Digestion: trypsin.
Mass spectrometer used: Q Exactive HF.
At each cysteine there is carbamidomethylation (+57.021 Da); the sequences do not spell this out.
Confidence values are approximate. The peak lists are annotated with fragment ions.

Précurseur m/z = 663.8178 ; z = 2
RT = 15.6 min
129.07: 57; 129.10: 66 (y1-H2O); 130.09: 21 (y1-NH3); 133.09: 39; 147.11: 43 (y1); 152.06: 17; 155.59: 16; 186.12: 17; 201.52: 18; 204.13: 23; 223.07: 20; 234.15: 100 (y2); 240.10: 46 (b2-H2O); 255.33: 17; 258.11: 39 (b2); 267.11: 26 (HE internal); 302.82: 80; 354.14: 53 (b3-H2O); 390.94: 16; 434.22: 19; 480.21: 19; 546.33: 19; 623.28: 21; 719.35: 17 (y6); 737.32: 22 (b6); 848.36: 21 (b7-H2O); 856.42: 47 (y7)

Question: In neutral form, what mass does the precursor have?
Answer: 1325.621 Da = 2 × (m/z − 1.00728).

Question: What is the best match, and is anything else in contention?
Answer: EQNVHEEQVSK (0.99)

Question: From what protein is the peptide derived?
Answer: Protein GrpE (grpE, B4F059, Proteus mirabilis), residues 5 to 15.

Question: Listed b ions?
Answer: b2 and b6.

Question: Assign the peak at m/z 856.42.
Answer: m/z 856.42 is identified as y7, representing the last 7 residues (HEEQVSK), charge 1+.